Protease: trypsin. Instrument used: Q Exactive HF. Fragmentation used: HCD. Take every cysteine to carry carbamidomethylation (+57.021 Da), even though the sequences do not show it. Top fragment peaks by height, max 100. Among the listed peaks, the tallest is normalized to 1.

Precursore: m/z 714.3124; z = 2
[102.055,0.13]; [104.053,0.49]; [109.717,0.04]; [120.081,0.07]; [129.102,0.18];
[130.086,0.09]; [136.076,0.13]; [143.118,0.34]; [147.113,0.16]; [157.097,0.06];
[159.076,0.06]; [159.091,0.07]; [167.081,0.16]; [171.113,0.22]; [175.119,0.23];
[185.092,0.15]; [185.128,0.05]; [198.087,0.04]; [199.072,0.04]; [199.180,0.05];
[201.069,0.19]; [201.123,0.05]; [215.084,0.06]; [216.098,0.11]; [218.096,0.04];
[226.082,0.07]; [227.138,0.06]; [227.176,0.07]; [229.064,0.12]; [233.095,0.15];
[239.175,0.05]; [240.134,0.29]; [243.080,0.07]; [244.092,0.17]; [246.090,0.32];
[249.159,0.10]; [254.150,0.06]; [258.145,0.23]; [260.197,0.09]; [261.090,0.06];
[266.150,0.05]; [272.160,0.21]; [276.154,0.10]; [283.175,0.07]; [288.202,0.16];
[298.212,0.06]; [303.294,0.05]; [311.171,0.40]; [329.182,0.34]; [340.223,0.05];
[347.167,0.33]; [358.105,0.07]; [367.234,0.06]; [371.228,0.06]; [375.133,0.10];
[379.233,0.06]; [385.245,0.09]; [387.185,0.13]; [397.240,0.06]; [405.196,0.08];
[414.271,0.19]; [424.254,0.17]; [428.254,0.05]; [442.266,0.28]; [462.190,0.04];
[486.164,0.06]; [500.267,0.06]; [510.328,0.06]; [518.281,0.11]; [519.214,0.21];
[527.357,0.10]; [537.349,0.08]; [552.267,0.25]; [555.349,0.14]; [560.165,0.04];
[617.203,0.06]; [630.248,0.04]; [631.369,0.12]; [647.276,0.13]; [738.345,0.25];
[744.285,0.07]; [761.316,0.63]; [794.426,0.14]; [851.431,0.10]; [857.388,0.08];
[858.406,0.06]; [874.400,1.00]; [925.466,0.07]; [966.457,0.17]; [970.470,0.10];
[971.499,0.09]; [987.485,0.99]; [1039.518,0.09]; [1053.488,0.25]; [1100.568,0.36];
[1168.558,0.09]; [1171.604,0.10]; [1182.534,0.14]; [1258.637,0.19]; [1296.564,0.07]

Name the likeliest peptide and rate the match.
MNESDIWFEEK
Confidence: 0.99
Alternatives: none

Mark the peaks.
102.055 is imm. E; 104.053 is imm. M; 120.081 is imm. F; 129.102 is y1-H2O; 130.086 is y1-NH3; 147.113 is y1; 159.091 is imm. W; 218.096 is a2; 229.064 is b2-NH3; 246.090 is b2; 258.145 is y2-H2O; 276.154 is y2; 358.105 is b3-NH3; 375.133 is b3; 387.185 is y3-H2O; 405.196 is y3; 552.267 is y4; 560.165 is b5-NH3; 738.345 is y5; 851.431 is y6; 966.457 is y7; 1053.488 is y8; 1182.534 is y9; 1296.564 is y10
Looks chimeric with: EMENMYIEELK, charge 2, m/z 714.82; its peaks: 260.197 is y2; 261.090 is b2; 518.281 is y4; 631.369 is y5; 794.426 is y6; 925.466 is y7; 1039.518 is y8; 1168.558 is y9